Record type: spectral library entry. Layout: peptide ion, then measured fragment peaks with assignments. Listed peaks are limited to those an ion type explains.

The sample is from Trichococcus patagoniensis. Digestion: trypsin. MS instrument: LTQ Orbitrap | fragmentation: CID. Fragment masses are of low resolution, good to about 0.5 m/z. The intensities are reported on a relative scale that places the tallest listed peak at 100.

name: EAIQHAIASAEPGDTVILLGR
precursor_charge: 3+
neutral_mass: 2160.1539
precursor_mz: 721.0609
msms:
  496.9: 22.9  # b10²⁺
  511.7: 18.9  # y10-H2O²⁺
  520.6: 100.0  # y10²⁺
  561.0: 34.0  # b11²⁺
  571.0: 10.2  # y5
  585.6: 10.8  # y11²⁺
  664.4: 9.0  # y13²⁺
  695.6: 16.0  # b14²⁺
  700.2: 49.3  # y14²⁺
  746.4: 13.9  # b15²⁺
  763.0: 18.4  # b7
  786.6: 11.0  # b16-H2O²⁺
  795.6: 16.5  # b16²⁺
  886.3: 8.5  # y8
  908.8: 17.6  # b18²⁺
  965.3: 36.0  # b19²⁺
  1040.5: 67.4  # y10
  1041.6: 17.4  # y10+i
  1121.2: 65.2  # b11
  1122.3: 23.5  # b11+i
Match probability: 0.99